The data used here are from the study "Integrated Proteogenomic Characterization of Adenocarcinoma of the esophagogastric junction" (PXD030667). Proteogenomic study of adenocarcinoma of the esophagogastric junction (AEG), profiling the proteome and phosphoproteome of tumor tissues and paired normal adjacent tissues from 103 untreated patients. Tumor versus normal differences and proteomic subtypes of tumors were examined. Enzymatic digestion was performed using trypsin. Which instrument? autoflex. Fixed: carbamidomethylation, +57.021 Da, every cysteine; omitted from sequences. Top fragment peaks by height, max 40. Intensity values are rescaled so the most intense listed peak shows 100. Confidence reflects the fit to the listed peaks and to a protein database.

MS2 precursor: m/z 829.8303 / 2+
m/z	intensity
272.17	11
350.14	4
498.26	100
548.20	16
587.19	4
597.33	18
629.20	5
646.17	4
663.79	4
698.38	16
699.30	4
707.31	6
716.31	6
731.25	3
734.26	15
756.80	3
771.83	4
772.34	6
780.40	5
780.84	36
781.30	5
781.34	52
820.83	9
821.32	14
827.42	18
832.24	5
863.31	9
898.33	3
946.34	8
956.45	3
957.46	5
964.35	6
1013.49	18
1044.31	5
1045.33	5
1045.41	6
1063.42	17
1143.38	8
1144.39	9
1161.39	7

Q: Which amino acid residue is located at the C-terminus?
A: Arginine, i.e. R.

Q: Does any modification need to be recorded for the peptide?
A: Yes, as follows: phosphorylation on S4.

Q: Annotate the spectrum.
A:
mz,ion
272.17,y2 +PR
498.26,y4 +PE
597.33,y5 +V
698.38,y6 +T
827.42,y7 +E
1013.49,y9 +GE
350.14,b3 +FSD
646.17,b5 +S[Phospho]E
832.24,b7 +GE
1161.39,b10 +ETV
663.79,y12-H3PO4++
707.31,y13-H3PO4++
548.20,b5-H3PO4
734.26,b7-H3PO4
863.31,b8-H3PO4
964.35,b9-H3PO4
1044.31,b9-H2O
1063.42,b10-H3PO4
1143.38,b10-H2O
780.84,precursor-H3PO4++
820.83,precursor-H2O++
821.32,precursor-NH3++
781.34,precursor-H3PO4++ iso1
1144.39,b10-H2O iso1

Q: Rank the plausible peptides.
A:
#1 FSDS[Phospho]EGEETVPEPR - probable, 95%

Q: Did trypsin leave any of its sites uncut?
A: It has none.

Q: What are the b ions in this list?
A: b3, b5, b7 and b10.

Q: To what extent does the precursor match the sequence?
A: From the calculated m/z, 829.8327, an error of -2.9 ppm follows.